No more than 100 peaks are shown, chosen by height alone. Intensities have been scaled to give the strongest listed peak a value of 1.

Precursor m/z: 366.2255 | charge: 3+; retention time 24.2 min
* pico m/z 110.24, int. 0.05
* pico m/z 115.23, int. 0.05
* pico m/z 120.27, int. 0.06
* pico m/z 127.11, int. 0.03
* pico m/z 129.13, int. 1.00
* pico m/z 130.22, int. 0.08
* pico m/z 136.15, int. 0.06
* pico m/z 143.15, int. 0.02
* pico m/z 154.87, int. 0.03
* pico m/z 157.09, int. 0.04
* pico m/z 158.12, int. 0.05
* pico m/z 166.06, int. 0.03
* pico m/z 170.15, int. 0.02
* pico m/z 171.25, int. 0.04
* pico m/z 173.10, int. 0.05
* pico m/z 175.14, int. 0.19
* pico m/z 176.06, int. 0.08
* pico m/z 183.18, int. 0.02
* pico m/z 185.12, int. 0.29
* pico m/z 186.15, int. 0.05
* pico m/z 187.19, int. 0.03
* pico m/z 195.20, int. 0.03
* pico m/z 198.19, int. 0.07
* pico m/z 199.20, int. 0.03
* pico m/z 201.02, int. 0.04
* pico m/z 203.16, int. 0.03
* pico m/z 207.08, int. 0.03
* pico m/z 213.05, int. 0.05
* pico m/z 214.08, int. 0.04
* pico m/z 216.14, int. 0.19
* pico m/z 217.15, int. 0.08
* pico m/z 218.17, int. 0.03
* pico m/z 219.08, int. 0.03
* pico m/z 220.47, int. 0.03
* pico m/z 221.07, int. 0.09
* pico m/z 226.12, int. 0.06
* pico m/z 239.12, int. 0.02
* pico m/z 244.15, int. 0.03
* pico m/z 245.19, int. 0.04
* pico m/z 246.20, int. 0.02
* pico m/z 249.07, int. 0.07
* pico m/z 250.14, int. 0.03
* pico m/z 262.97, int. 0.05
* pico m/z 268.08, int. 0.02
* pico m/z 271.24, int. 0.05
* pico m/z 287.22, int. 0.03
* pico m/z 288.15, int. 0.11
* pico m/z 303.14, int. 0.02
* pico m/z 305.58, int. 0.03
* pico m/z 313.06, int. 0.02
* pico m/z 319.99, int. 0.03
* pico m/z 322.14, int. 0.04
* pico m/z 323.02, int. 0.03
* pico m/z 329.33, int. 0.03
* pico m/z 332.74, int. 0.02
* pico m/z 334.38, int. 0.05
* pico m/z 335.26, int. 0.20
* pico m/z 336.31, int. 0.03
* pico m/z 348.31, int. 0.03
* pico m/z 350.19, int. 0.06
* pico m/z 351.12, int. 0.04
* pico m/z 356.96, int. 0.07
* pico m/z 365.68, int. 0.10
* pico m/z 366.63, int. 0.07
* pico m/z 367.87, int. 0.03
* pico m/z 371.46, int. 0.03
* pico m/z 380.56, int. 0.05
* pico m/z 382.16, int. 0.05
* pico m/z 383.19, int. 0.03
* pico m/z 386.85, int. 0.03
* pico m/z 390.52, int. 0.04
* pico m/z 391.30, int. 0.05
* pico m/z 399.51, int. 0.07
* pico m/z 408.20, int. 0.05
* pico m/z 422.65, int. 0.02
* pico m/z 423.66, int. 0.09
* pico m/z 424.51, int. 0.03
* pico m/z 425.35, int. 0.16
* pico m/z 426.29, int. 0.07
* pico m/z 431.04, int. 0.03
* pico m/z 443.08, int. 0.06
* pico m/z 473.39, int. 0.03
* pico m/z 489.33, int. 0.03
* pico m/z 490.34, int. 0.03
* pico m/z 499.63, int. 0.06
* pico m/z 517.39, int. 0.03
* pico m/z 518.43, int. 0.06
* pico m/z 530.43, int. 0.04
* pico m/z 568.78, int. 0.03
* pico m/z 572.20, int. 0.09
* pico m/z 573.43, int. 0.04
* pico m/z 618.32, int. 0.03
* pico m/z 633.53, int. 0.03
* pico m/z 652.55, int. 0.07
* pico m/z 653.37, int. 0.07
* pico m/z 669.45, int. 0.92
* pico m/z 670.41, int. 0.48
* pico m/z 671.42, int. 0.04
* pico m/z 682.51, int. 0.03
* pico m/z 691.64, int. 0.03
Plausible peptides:
1. VLSKPFHLR: high
Formula: C52H85N15O11 | Intensity explained: 33% | Bond coverage: 5 of 8 | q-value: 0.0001 | Protein: Response regulator (BK022_11570, A0A1S1P663) | Species: Methylorubrum extorquens | Precursor neutral mass: 1095.655 Da | Residues the ladder does not order: V1-K4
Ions assigned: 175.14 (y1), 185.12 (a2), 288.15 (y2), 335.26 (y5 2+), 425.35 (y3), 572.20 (y4), 669.45 (y5), 670.41 (y5 M+1)

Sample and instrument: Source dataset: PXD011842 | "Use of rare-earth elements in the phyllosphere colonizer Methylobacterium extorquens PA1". Species of origin: Methylorubrum extorquens PA1. Digestion of the proteins employed trypsin. Data were collected with HCD fragmentation on Orbitrap Fusion. The fragment scans are low resolution (about ±0.5 m/z).